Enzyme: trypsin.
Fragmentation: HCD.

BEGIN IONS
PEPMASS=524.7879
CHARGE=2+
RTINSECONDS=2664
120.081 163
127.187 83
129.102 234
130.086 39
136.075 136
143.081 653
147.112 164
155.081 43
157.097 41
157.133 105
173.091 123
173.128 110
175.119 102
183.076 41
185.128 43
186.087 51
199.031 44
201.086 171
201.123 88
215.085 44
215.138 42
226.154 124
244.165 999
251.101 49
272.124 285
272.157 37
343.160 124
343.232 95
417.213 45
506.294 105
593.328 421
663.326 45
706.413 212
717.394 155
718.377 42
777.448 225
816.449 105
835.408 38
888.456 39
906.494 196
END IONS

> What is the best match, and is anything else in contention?
AAEAISYVPK
Estimated confidence: high

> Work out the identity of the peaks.
129.102 y1-18; 130.086 y1-17; 136.075 immonium Y; 143.081 b2; 147.112 y1; 157.133 internal AI-28; 173.091 internal AE-28; 173.128 internal IS-28; 183.076 internal AE-18; 185.128 internal AI; 201.086 internal AE; 201.123 internal IS; 226.154 y2-18; 244.165 y2; 251.101 internal SY; 272.124 b3; 272.157 internal AIS; 343.160 b4; 343.232 y3; 506.294 y4; 593.328 y5; 706.413 y6; 777.448 y7; 906.494 y8

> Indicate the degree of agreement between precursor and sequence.
Calc. m/z 524.7873, error +1.1 ppm.

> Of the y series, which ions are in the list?
y1, y2, y3, y4, y5, y6, y7 and y8.

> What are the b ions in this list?
b2, b3 and b4.

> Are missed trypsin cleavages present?
Zero missed sites.